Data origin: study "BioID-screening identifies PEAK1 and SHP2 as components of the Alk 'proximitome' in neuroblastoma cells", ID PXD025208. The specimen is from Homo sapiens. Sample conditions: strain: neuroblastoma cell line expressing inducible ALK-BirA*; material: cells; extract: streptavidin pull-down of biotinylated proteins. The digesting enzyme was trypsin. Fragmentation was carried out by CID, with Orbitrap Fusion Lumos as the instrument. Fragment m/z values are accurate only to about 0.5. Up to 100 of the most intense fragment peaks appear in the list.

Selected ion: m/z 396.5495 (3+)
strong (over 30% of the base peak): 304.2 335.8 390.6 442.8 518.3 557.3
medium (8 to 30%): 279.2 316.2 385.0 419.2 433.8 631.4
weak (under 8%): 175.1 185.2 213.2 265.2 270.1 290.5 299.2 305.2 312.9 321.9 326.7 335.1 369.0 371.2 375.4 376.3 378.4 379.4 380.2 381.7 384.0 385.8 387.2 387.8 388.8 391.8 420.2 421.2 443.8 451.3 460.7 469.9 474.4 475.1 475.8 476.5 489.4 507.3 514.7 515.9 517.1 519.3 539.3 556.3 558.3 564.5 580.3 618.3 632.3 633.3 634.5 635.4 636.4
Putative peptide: [+304.2071]-DHIVDER
Est. probability: 0.99
Calculated monoisotopic mass: 1186.6267 Da; Mass error: -0.0 ppm; Backbone bonds with an ion: 6 of 6; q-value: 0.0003; Order not fixed by the main ion series: none
Ions assigned: b5^2+ (442.8); parent-H2O^3+ (390.6); y2 (304.2); y4 (518.3); b2 (557.3); b3^2+ (335.8); b2^2+ (279.2); y6^2+ (385.0); y5 (631.4); y3 (419.2); b5-H2O^2+ (433.8); y5^2+ (316.2); y4 isotope (519.3); b6^2+ (507.3); y1 (175.1); b2-H2O (539.3); y5 isotope (632.3); b2 isotope (558.3)